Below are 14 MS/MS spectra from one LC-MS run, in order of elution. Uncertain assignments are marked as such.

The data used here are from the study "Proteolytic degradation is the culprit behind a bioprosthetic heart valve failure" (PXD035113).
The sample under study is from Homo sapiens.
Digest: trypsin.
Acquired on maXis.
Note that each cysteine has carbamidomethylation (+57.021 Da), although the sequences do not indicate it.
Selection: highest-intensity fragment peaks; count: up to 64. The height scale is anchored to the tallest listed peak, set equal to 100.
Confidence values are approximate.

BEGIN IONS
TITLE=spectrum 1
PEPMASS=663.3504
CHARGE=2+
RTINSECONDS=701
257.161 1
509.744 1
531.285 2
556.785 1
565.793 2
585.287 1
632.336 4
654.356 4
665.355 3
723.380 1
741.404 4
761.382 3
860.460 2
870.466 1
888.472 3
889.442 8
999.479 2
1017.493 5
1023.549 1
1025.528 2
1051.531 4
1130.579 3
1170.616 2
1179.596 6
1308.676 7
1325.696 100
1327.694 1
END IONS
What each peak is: 257.161 = y2-H2O, 741.404 = b7, 870.466 = b8-H2O, 888.472 = b8, 1051.531 = b9, 1179.596 = b10, 1325.696 = prec
Possible sequences:
1. RQLAGQSFYQK: highly likely, 90%
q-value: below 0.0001

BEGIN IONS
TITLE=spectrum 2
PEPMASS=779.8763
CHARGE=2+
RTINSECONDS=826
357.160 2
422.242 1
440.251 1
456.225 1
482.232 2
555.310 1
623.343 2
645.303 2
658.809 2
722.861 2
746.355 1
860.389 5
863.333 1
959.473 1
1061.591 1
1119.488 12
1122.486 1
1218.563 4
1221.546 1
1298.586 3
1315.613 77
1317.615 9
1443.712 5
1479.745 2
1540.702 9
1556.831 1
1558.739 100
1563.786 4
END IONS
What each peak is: 357.160 = internal PVC, 422.242 = b4-H2O, 440.251 = b4, 456.225 = internal PVCV, 482.232 = y4, 645.303 = y5, 746.355 = y6, 860.389 = y7, 959.473 = y8, 1119.488 = y9, 1218.563 = y10, 1221.546 = b11, 1298.586 = y11-NH3, 1315.613 = y11, 1443.712 = y12, 1558.739 = prec
Possible sequences:
1. DKPVCVNTYGSYR: highly likely, 90%
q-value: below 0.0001

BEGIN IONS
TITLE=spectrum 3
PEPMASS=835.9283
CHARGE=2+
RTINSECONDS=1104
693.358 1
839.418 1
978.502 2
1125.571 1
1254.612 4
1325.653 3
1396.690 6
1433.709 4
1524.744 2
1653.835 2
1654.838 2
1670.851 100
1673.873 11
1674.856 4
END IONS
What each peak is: 693.358 = y6, 978.502 = b9, 1125.571 = b10, 1254.612 = b11, 1325.653 = b12, 1396.690 = b13, 1524.744 = b14, 1670.851 = prec
Possible sequences:
1. AATSRYTLNFEAAQK: highly likely, 90%
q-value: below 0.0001

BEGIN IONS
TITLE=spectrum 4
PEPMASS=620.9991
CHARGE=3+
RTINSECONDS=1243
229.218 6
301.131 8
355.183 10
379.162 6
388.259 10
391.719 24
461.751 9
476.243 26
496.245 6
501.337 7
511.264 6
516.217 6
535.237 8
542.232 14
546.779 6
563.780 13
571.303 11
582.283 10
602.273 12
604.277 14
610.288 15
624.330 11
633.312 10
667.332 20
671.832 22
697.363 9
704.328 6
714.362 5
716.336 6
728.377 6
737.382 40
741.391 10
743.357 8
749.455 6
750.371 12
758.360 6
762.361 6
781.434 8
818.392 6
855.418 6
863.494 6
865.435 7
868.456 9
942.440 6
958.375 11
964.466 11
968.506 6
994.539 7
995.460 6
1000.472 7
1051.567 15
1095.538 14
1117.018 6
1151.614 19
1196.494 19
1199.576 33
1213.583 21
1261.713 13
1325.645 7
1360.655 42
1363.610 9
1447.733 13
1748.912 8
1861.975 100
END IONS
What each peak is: 301.131 = b2, 388.259 = y3, 501.337 = y4, 582.283 = b5-H2O, 671.832 = b13-H2O++, 728.377 = b14-H2O++, 737.382 = b14++, 749.455 = y6, 863.494 = y8, 994.539 = y9, 1051.567 = y10, 1213.583 = b12, 1261.713 = y12, 1360.655 = b13
Possible sequences:
1. HYGNKPIGMGGTFIIQK: almost certain, 99%
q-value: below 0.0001

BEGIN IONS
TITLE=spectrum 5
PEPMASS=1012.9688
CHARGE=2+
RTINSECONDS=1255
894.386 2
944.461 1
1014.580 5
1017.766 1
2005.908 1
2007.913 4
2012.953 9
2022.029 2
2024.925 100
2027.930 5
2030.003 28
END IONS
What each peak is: 894.386 = b7, 2024.925 = prec
Possible sequences:
1. HSFYMLDKHDFQDSVR: about even, 60%

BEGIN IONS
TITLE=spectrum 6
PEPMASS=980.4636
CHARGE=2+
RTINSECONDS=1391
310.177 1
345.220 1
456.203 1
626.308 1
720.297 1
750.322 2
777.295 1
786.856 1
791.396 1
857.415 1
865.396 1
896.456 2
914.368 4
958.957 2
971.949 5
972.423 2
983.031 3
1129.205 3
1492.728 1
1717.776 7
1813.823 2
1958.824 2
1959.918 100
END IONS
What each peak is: 310.177 = y2, 626.308 = b6, 777.295 = y5, 914.368 = y6, 971.949 = prec-NH3++, 1717.776 = y14, 1813.823 = b15, 1959.918 = prec
Possible sequences:
1. ELPQASGLLHHCCFYK: highly likely, 90%
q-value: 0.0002

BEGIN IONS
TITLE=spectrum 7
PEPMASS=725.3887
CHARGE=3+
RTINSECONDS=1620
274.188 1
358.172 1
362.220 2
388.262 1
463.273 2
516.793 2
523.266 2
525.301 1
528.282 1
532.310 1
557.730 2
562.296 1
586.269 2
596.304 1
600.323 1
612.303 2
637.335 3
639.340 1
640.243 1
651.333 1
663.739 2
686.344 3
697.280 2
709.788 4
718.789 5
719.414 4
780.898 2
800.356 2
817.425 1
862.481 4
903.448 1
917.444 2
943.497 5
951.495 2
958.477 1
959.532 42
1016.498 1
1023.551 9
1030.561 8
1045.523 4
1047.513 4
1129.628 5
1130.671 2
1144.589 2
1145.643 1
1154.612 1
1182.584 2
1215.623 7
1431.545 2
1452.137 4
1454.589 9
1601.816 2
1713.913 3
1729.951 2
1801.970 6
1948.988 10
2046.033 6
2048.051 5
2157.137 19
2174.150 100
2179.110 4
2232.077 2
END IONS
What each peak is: 274.188 = y2, 523.266 = b9++, 637.335 = y5, 817.425 = b7, 862.481 = y7, 959.532 = y8, 1023.551 = y18++, 1030.561 = y9, 1045.523 = b9, 1129.628 = y10, 1144.589 = b10, 1215.623 = b11, 1601.816 = y14, 1948.988 = y17, 2046.033 = y18, 2174.150 = prec
Possible sequences:
1. KPFSIEDVEVAPPKAYEVR: almost certain, 99%
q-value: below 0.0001

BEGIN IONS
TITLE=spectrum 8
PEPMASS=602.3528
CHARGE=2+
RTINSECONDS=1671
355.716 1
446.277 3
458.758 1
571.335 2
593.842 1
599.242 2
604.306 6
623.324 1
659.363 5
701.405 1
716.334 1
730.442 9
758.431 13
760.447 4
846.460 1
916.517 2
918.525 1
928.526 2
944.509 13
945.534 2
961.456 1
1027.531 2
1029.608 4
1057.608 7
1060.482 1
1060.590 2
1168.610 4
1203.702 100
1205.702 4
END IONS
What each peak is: 446.277 = y3, 593.842 = prec-NH3++, 659.363 = b6, 758.431 = b7, 916.517 = a8, 944.509 = b8, 1203.702 = prec
Possible sequences:
1. GRLGFQVWLK: highly likely, 90%
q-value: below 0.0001

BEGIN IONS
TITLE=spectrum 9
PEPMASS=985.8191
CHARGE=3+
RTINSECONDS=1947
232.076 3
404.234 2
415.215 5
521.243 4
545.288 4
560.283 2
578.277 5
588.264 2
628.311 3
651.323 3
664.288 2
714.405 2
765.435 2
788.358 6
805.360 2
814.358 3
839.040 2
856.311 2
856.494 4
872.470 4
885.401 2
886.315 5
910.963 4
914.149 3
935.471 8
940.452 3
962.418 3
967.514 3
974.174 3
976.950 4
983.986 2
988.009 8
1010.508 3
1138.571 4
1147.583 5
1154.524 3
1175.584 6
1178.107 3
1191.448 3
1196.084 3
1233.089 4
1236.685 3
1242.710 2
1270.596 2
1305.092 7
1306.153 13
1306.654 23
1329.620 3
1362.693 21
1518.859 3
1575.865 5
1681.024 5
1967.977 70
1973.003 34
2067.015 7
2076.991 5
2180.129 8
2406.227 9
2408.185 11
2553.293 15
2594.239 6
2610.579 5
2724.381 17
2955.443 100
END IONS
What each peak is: 232.076 = b2, 415.215 = y3, 578.277 = y4, 588.264 = b6-H2O, 983.986 = y16++, 1010.508 = y8, 1138.571 = y9, 1175.584 = y20++, 1306.153 = y23++, 1306.654 = y23++ isotope, 1362.693 = y24++, 2594.239 = y23-NH3, 2724.381 = y24, 2955.443 = prec
Possible sequences:
1. ACIGFGGNLVSIQNEKEQAFLTYHMK: highly likely, 90%
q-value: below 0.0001

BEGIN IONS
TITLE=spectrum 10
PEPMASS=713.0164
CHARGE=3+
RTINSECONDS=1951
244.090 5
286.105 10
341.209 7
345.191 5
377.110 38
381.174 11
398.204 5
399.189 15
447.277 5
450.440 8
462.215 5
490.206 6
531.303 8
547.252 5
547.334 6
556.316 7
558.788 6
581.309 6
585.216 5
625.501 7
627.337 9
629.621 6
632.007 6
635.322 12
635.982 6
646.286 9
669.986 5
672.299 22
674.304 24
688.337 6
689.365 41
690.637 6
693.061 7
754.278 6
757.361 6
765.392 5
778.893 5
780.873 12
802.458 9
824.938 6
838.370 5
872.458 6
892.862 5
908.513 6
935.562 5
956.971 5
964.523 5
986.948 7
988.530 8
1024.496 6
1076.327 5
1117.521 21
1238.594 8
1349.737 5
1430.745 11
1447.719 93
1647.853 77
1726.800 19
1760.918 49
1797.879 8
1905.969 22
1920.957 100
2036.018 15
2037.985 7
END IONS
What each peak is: 345.191 = y6++, 377.110 = b3, 490.206 = b4, 558.788 = y10++, 646.286 = internal PSFENA, 672.299 = b6-H2O, 689.365 = y6, 802.458 = y7, 872.458 = y16-NH3++, 986.948 = b18-H2O++, 1447.719 = y13, 1647.853 = y15, 1760.918 = y16, 1920.957 = y17, 2036.018 = y18
Possible sequences:
1. TDCLSLPSFENAIPMGEKK: highly likely, 90%
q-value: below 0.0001

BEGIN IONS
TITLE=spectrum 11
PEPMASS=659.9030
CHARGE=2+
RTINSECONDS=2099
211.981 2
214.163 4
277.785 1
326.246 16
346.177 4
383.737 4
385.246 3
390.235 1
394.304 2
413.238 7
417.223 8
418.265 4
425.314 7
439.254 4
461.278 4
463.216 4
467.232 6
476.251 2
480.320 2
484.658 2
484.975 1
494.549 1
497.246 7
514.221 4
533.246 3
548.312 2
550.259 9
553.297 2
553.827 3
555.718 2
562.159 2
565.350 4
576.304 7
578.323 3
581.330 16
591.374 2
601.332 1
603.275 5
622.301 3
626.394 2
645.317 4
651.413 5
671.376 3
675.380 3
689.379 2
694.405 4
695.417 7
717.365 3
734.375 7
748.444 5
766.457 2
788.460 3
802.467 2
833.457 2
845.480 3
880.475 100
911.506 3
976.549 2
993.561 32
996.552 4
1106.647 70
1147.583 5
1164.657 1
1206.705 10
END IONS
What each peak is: 326.246 = b3, 553.827 = y9++, 880.475 = y7, 976.549 = y8-NH3, 993.561 = y8, 1106.647 = y9
Possible sequences:
1. VLLLTTEVFRK: about even, 50%

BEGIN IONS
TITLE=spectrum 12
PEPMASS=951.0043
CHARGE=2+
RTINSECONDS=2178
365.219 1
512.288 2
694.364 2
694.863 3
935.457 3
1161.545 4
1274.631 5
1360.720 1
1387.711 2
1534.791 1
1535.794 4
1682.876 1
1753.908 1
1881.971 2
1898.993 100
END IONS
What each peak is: 1161.545 = b9, 1274.631 = b10
Possible sequences:
1. RHFTIDDFEIGRPLGK: about even, 60%

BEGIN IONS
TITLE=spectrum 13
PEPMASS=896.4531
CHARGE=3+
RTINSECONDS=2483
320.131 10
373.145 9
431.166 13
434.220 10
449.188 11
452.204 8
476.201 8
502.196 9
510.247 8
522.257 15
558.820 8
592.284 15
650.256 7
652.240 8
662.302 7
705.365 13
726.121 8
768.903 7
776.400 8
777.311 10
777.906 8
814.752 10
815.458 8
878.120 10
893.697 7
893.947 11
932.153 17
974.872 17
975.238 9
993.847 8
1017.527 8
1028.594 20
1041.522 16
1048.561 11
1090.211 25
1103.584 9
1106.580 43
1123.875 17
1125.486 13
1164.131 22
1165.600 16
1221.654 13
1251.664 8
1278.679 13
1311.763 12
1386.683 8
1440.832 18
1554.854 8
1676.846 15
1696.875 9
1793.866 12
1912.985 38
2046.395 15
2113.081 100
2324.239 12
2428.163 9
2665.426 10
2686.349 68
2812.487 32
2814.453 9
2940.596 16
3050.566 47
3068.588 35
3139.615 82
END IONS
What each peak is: 768.903 = y13-H2O++, 777.906 = y13++, 1106.580 = y20++, 1278.679 = y24++, 1696.875 = y15, 1912.985 = y17, 2113.081 = y19, 2428.163 = b23
Possible sequences:
1. MGSSLVSIESAAESSFLSYRVEPLK: highly likely, 90%
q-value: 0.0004

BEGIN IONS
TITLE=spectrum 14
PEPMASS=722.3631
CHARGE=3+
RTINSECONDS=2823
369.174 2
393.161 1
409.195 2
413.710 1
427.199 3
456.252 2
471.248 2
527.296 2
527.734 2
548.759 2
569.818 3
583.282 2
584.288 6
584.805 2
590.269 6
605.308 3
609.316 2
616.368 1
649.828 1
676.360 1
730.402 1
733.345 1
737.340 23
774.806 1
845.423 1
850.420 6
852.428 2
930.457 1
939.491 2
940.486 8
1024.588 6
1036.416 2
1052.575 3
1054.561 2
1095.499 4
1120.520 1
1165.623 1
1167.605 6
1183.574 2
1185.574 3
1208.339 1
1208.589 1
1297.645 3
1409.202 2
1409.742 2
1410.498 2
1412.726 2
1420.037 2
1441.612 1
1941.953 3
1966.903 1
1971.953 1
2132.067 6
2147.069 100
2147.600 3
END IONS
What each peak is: 369.174 = y5++, 409.195 = y3-H2O, 413.710 = b7-H2O++, 427.199 = y3, 583.282 = b5-H2O, 590.269 = y4, 649.828 = b11-NH3++, 737.340 = y5, 850.420 = y6, 939.491 = b8-H2O, 940.486 = b8-NH3, 1052.575 = b9-H2O, 1095.499 = y8, 1167.605 = b10-NH3, 1208.589 = y9, 1297.645 = b11-H2O
Possible sequences:
1. QPDLFKDIINMLFYHDR: highly likely, 90%
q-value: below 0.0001